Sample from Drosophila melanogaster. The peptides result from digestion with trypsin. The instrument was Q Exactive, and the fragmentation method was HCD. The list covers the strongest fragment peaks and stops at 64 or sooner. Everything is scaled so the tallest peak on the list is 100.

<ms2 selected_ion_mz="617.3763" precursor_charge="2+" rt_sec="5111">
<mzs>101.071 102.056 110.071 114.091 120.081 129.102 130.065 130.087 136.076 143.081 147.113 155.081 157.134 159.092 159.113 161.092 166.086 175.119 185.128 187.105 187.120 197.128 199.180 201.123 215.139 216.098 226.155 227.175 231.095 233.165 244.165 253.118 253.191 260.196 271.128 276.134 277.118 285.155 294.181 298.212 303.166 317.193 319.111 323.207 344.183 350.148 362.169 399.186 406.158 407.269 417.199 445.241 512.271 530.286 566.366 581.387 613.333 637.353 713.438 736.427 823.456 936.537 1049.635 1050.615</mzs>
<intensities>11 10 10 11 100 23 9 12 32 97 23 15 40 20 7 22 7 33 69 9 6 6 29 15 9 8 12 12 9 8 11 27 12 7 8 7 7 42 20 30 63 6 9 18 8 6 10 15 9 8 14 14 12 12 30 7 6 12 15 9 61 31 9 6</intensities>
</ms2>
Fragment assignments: 102.056 = imm(E), 120.081 = imm(F), 129.102 = y(1)-18, 130.087 = y(1)-17, 147.113 = y(1), 157.134 = a(2), 185.128 = b(2), 294.181 = y(2), 298.212 = b(3), 344.183 = int TEI, 407.269 = y(3), 417.199 = int SVTE, 637.353 = y(5), 736.427 = y(6), 823.456 = y(7), 936.537 = y(8), 1049.635 = y(9)
Best candidate: LAIISVTEIFK
Match confidence: 99%
Calculated monoisotopic mass: 1232.7380 Da; Mass error: +0.0 ppm; Matched intensity: 39%; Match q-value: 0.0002; Order not shown by the fragments: L1-A2, T7-E8